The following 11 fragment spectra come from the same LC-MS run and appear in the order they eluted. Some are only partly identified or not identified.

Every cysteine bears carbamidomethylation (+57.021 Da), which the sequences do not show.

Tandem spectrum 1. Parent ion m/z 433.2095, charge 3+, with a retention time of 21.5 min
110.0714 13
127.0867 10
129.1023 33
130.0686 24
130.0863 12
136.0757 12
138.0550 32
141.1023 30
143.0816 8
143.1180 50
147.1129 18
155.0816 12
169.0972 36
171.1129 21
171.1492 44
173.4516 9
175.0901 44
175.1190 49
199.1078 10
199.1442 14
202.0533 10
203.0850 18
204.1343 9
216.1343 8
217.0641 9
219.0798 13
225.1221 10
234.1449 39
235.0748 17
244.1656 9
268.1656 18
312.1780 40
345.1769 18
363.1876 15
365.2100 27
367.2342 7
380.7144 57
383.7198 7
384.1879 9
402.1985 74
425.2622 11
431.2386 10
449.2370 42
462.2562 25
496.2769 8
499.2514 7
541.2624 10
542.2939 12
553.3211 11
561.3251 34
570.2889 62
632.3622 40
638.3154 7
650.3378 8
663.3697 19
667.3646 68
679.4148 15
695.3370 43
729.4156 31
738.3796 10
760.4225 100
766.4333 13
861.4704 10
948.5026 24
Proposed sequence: M(ox)AMSTPTIHHR, leaning / MAM(ox)STPTIHHR, doubtful
The fragments leave the site open.
Labelled peaks (best match): y6 (760.4225), y6^2+ (380.7144), y1 (175.1190), y3 (449.2370), y2 (312.1780), y8 (948.5026), y5 (663.3697), b2 (219.0798), imm(H) (110.0714), b2-CH4SO (155.0816), y7^2+ (431.2386), y3^2+ (225.1221), y7 (861.4704)
Probably mixed in: KSDAPAPAVVESK (3+), giving y1 (147.1129), b2 (216.1343), y2 (234.1449), y3 (363.1876), b4 (402.1985), y4 (462.2562), b5 (499.2514), y5 (561.3251), b6 (570.2889), y6 (632.3622), y7 (729.4156), b8 (738.3796)

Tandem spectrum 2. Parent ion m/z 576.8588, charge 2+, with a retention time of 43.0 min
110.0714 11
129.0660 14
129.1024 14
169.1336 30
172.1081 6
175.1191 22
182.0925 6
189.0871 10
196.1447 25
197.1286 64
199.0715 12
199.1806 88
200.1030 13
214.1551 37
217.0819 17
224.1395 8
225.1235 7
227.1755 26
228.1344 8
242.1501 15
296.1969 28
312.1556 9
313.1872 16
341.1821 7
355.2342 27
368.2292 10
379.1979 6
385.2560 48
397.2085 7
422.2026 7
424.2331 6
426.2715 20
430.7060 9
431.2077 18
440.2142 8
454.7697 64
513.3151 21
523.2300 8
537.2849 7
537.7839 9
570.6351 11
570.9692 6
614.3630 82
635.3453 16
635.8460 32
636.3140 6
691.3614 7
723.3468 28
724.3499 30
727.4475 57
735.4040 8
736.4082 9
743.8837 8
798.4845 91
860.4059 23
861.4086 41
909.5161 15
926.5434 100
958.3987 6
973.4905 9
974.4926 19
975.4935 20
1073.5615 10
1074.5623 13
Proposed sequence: LIQAITQPIR, confident
Labelled peaks: y8 (926.5434), y7 (798.4845), a2 (199.1806), y5 (614.3630), y8-H2O^2+ (454.7697), y6 (727.4475), y3 (385.2560), b3 (355.2342), b2 (227.1755), y1 (175.1191), y4 (513.3151), b4 (426.2715), IQA internal (313.1872), y8-NH3 (909.5161), QA internal (200.1030), y3-NH3 (368.2292), QA-CO internal (172.1081)
Probably mixed in: QISEPVVIHSICSTR (3+), giving b2 (242.1501), y4 (523.2300), y5 (636.3140), y6 (723.3468), y7 (860.4059), y8 (973.4905)

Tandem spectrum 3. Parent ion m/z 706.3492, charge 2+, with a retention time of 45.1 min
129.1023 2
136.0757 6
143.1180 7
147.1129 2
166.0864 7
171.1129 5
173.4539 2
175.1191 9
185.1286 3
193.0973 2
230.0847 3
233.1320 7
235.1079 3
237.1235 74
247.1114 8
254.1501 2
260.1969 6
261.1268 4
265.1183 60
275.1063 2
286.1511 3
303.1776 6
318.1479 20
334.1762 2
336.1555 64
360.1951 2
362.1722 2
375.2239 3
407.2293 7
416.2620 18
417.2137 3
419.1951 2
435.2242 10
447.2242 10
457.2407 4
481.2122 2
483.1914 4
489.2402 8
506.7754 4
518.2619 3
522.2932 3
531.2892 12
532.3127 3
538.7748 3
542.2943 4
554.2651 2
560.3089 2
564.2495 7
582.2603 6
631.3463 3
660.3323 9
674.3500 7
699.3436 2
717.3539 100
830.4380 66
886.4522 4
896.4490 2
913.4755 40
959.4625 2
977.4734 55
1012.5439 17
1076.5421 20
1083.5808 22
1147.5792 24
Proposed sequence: TYAVM(ox)IGEDIQR, confident
Labelled peaks: y6 (717.3539), a2 (237.1235), y7 (830.4380), b3 (336.1555), b2 (265.1183), y8 (977.4734), y8-CH4SO (913.4755), y10 (1147.5792), y10-CH4SO (1083.5808), y9 (1076.5421), b3-H2O (318.1479), y3 (416.2620), y9-CH4SO (1012.5439), y4 (531.2892), b4 (435.2242), y5 (660.3323), y1 (175.1191), b2-H2O (247.1114), y8^2+ (489.2402), M(ox)I-CO internal (233.1320), AV-CO internal (143.1180), a4 (407.2293), b5-H2O (564.2495), precursor-CH4SO^2+ (674.3500), y2 (303.1776), imm(Y) (136.0757), b5 (582.2603), AV internal (171.1129), y8-CH4SO^2+ (457.2407), y9-CH4SO^2+ (506.7754), M(ox)I internal (261.1268), y9^2+ (538.7748), b4-H2O (417.2137), YA internal (235.1079), y2-NH3 (286.1511), b5-CH4SO (518.2619), b6-CH4SO (631.3463), YAVM(ox) internal (481.2122), y8-H2O (959.4625), YAV internal (334.1762), a5 (554.2651), y6-H2O (699.3436), VM(ox)I internal (360.1951)

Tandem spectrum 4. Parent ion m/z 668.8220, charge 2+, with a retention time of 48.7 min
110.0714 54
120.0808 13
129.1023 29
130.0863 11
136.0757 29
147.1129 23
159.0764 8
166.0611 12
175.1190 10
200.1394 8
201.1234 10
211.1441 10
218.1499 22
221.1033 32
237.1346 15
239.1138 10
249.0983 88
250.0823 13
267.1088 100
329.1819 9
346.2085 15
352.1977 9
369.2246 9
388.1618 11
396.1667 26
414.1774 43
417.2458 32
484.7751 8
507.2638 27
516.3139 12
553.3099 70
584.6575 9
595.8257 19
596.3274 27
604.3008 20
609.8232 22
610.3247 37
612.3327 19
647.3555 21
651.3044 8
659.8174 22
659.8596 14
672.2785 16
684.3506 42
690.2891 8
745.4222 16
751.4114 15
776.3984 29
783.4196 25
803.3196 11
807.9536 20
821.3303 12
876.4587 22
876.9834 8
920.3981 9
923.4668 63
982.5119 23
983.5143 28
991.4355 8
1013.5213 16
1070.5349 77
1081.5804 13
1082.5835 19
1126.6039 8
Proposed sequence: EHFFEMVAQAK, confident
Labelled peaks: b2 (267.1088), b2-H2O (249.0983), y9 (1070.5349), y8 (923.4668), imm(H) (110.0714), b3 (414.1774), y4 (417.2458), y1-H2O (129.1023), y7 (776.3984), b3-H2O (396.1667), y1 (147.1129), y2 (218.1499), precursor-H2O^2+ (659.8174), y6 (647.3555), y10^2+ (604.3008), b5-H2O (672.2785), y3 (346.2085), imm(F) (120.0808), b6 (821.3303), y5 (516.3139), b6-H2O (803.3196), y1-NH3 (130.0863), a2 (239.1138), y2-NH3 (201.1234), y3-NH3 (329.1819), b7 (920.3981), b8 (991.4355), b5 (690.2891), y2-H2O (200.1394)
Probably mixed in: YSHLLRPDVHVMPSPPR (3+), giving y1 (175.1190), y3 (369.2246), b3 (388.1618), y5 (553.3099), y6 (684.3506), y7 (783.4196), b8 (982.5119), b9 (1081.5804)

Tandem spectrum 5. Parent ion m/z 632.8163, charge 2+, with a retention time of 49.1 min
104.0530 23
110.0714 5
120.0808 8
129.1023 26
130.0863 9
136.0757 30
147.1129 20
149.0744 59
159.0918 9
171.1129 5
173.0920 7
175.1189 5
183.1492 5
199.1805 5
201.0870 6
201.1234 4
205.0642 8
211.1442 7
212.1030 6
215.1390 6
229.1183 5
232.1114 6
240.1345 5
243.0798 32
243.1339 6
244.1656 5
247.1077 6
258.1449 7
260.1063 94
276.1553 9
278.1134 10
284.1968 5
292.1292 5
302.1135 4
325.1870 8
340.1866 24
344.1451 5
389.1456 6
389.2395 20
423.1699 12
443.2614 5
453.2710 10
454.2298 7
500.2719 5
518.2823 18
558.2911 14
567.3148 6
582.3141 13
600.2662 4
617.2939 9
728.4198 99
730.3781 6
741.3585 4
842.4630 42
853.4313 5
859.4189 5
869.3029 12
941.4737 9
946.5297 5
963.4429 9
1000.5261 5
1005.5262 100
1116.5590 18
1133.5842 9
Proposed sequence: MQYNPLEIEK, tentative / MQYNPLELEK, tentative
The sequence fits with Ile and with Leu.
Labelled peaks (best match): y8 (1005.5262), y6 (728.4198), b2 (260.1063), y7 (842.4630), b2-NH3 (243.0798), imm(Y) (136.0757), y1-H2O (129.1023), PLE internal (340.1866), imm(M) (104.0530), y3 (389.2395), y1 (147.1129), y4 (518.2823), y9-NH3 (1116.5590), y9-H2O^2+ (558.2911), PLEIE internal (582.3141), b3 (423.1699), PLEI internal (453.2710), YN internal (278.1134), y1-NH3 (130.0863), y9 (1133.5842), y2 (276.1553), NPL internal (325.1870), NPLE internal (454.2298), PL internal (211.1442), y2-H2O (258.1449), LE-CO internal (215.1390), LE internal (243.1339), a2 (232.1114), NP internal (212.1030), y4-H2O (500.2719), PL-CO internal (183.1492), QY internal (292.1292)

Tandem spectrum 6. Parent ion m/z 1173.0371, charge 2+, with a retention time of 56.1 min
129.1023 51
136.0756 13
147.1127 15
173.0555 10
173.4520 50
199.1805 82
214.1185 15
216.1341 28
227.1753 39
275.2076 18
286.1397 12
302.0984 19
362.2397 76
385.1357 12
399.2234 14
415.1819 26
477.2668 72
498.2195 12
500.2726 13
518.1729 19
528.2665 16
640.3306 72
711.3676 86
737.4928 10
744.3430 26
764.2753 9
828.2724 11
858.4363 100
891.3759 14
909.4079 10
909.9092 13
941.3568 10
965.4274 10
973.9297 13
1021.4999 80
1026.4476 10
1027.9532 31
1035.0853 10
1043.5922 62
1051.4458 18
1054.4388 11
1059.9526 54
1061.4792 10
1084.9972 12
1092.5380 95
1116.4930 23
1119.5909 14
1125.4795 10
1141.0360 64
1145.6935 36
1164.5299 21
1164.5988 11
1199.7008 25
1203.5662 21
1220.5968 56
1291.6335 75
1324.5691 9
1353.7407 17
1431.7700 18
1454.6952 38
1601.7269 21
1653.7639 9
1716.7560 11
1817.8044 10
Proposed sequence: IIGDETDM(ox)YAQAYFAYDSKK, confident
Labelled peaks: y7 (858.4363), y9 (1092.5380), y6 (711.3676), a2 (199.1805), y8 (1021.4999), y3 (362.2397), y11 (1291.6335), y5 (640.3306), y4 (477.2668), precursor-CH4SO^2+ (1141.0360), y10 (1220.5968), y18^2+ (1059.9526), y1-H2O (129.1023), b2 (227.1753), y12 (1454.6952), y18-CH4SO^2+ (1027.9532), SK internal (216.1341), IGDE internal (415.1819), b7 (744.3430), y19^2+ (1116.4930), precursor-NH3^2+ (1164.5299), y10-NH3 (1203.5662), y13 (1601.7269), GDE internal (302.0984), y18-NH3^2+ (1051.4458), y2 (275.2076), b5 (528.2665), y1 (147.1127), b4 (399.2234), b8 (891.3759), y16^2+ (973.9297), imm(Y) (136.0756), a5 (500.2726), y15^2+ isotope (909.9092), IGD internal (286.1397), y14 (1716.7560), b9 (1054.4388), y15 (1817.8044), b10-CH4SO (1061.4792), b10 (1125.4795), y15^2+ (909.4079), a9 (1026.4476), GD internal (173.0555), b12 (1324.5691)

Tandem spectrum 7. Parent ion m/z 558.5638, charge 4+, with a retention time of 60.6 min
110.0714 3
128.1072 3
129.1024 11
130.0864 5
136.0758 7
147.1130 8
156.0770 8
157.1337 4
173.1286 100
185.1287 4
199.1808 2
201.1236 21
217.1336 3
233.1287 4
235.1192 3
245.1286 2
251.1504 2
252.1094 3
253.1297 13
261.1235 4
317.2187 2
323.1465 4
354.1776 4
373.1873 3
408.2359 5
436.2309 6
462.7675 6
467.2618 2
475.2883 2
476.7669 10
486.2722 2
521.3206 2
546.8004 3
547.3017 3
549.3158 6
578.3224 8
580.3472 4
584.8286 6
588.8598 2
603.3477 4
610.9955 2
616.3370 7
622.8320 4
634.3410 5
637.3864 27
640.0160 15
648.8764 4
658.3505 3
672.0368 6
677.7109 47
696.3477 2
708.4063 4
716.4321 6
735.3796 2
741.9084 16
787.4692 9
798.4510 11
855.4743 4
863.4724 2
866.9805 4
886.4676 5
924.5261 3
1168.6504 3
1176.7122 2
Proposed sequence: SIIANHLGEKPFHALQSAGIK, confident
Labelled peaks: a2 (173.1286), y19^3+ (677.7109), b2 (201.1236), y14^2+ (741.9084), y18^3+ (640.0160), y15^2+ (798.4510), y1-H2O (129.1024), y8 (787.4692), y16^3+ (578.3224), y1 (147.1130), y17^3+ (616.3370), y7 (716.4321), IANH internal (436.2309), y9^2+ (462.7675), y11^2+ (584.8286), y1-NH3 (130.0864), ANH internal (323.1465), IA internal (185.1287), IA-CO internal (157.1337), y16^2+ (866.9805), y12^2+ (648.8764), y6 (603.3477), y11 (1168.6504), PF-CO internal (217.1336), NH internal (252.1094), y9 (924.5261), imm(H) (110.0714), PF internal (245.1286), y3 (317.2187), y5 (475.2883), HL internal (251.1504)

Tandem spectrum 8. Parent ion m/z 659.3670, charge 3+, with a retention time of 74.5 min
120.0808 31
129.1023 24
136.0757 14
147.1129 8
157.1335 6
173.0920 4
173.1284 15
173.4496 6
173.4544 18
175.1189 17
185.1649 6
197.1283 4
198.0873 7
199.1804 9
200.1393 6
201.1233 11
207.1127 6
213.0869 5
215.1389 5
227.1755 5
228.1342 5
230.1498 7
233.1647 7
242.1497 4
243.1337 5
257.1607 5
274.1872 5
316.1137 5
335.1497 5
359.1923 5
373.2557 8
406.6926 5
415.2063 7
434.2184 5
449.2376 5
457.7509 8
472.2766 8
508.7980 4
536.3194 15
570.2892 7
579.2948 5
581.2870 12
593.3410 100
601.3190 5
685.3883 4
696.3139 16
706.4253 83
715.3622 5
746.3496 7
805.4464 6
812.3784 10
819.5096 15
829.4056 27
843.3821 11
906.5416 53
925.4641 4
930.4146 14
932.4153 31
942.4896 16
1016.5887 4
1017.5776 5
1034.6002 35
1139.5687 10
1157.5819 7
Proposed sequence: TKEIENNIQSILGYVVR, confident
Labelled peaks: y5 (593.3410), y6 (706.4253), y8 (906.5416), y9 (1034.6002), b7 (829.4056), y1 (175.1189), b8 (942.4896), y7 (819.5096), y4 (536.3194), SI-CO internal (173.1284), imm(Y) (136.0757), SI internal (201.1233), b10-H2O (1139.5687), b7-NH3 (812.3784), IL-CO internal (199.1804), y3 (373.2557), b4 (472.2766), b2 (230.1498), b10-H2O^2+ (570.2892), b10 (1157.5819), b7^2+ (415.2063), NI-CO internal (200.1393), b10^2+ (579.2948), b3 (359.1923), y2 (274.1872), NI internal (228.1342), b5 (601.3190), EI-CO internal (215.1389), y2-NH3 (257.1607), IL internal (227.1755), EI internal (243.1337), y9-NH3 (1017.5776), b6 (715.3622), b7-NH3^2+ (406.6926), y9-H2O^2+ (508.7980), y9-H2O (1016.5887), IQ internal (242.1497), b8-NH3 (925.4641)

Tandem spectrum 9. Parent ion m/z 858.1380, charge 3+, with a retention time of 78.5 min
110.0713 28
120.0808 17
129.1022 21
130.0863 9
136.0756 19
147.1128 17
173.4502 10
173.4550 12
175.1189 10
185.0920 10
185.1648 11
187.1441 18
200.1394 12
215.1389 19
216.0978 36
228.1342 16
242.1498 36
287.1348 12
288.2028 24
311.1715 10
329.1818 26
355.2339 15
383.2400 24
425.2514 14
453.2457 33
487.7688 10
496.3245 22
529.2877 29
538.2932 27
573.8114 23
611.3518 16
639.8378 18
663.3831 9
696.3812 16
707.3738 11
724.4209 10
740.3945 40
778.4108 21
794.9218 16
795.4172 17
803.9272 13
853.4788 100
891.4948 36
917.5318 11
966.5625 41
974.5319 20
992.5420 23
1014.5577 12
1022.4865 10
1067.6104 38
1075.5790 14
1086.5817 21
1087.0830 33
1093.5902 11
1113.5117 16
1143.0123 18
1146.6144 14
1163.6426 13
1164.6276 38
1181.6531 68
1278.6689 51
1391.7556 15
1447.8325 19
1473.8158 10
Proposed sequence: TTLHPDLLTTANINTIIEDLHVK, confident
Labelled peaks: y7 (853.4788), y10 (1181.6531), b12 (1278.6689), y8 (966.5625), y6 (740.3945), y9 (1067.6104), b11 (1164.6276), NT internal (216.0978), b8 (891.4948), b20-NH3^2+ (1087.0830), b4 (453.2457), imm(H) (110.0713), b10-H2O^2+ (538.2932), INT internal (329.1818), y3 (383.2400), b9 (992.5420), b11-H2O^2+ (573.8114), y4 (496.3245), y1-H2O (129.1022), b20-H2O^2+ (1086.5817), b7 (778.4108), b9-H2O (974.5319), TL internal (215.1389), b12^2+ (639.8378), TL-CO internal (187.1441), y1 (147.1128), b15-NH3^2+ (795.4172), NI internal (228.1342), y5 (611.3518), b13^2+ (696.3812), b15-H2O^2+ (794.9218), b13 (1391.7556), b10-H2O (1075.5790), a4 (425.2514), b11-H2O (1146.6144), b15^2+ (803.9272), y10-H2O (1163.6426), TAN internal (287.1348), NI-CO internal (200.1394), b10 (1093.5902), INT-H2O internal (311.1715), b9-H2O^2+ (487.7688), b2-H2O (185.0920), y1-NH3 (130.0863)

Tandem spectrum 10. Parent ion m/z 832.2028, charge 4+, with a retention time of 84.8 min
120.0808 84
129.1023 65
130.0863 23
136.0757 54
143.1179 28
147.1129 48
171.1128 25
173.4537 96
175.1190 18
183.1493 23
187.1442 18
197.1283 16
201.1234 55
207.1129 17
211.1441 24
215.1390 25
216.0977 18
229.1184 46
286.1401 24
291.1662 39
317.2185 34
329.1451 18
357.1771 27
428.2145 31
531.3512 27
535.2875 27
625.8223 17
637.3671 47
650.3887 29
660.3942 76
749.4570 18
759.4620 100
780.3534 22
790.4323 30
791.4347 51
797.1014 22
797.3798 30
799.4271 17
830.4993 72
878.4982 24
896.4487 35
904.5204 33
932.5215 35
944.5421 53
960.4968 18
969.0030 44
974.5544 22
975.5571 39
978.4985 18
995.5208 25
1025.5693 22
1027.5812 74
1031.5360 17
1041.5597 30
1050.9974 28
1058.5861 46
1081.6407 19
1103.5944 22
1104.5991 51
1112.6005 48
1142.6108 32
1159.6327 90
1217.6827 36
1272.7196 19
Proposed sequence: NGPVNSEVVVTTASGDKIVSVITNNAVETLGLK, fairly confident
Labelled peaks: y7 (759.4620), y11 (1159.6327), y6 (660.3942), y8 (830.4993), y1-H2O (129.1023), y9 (944.5421), y1 (147.1129), y10 (1058.5861), b20-H2O^2+ (969.0030), b9 (896.4487), y3 (317.2185), y11-NH3 (1142.6108), b8 (797.3798), y10-NH3 (1041.5597), y5 (531.3512), b10 (995.5208), y1-NH3 (130.0863), b8-NH3 (780.3534), y12 (1272.7196), b10-NH3 (978.4985), ASG internal (216.0977)

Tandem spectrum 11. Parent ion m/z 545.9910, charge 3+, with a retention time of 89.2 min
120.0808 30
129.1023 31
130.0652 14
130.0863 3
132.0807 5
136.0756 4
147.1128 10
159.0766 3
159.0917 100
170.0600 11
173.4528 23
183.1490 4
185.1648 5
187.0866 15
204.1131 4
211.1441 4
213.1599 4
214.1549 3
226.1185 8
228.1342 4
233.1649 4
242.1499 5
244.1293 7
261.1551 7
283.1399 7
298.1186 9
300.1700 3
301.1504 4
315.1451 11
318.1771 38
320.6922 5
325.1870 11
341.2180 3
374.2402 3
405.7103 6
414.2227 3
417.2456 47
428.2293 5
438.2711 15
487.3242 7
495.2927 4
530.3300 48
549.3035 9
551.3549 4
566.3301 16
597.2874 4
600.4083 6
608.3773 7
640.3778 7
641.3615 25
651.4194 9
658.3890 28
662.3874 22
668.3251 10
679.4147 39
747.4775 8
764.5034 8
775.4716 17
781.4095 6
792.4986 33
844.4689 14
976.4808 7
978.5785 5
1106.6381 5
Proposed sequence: IPLNLGALWQIVGNK, confident
Labelled peaks: imm(W) (159.0917), y5 (530.3300), y4 (417.2456), b7 (679.4147), y3 (318.1771), b8 (792.4986), y1-H2O (129.1023), y6 (658.3890), y6-NH3 (641.3615), b7-NH3 (662.3874), b8-NH3 (775.4716), PLNLGA internal (566.3301), b4 (438.2711), y7 (844.4689), WQ internal (315.1451), PLN internal (325.1870), y1 (147.1128), a7 (651.4194), a8 (764.5034), y2 (261.1551), y2-NH3 (244.1293), b6 (608.3773), IV-CO internal (185.1648), b10 (1106.6381), LWQ internal (428.2293), QI internal (242.1499), b9 (978.5785), b2 (211.1441), PLNLG internal (495.2927), b5 (551.3549), LN internal (228.1342), y3-NH3 (301.1504), a2 (183.1490), IV internal (213.1599), QI-CO internal (214.1549), y7-NH3^2+ (414.2227), y1-NH3 (130.0863), LNL internal (341.2180), LW internal (300.1700)

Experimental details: Organisms in this study: Sulfurospirillum multivorans and Sulfurospirillum cavolei NBRC 109482. Recorded for this sample: material: cells; extract: crude extract, short SDS gel cleanup. Proteins were cut into peptides with trypsin. These are HCD spectra acquired on Orbitrap Fusion.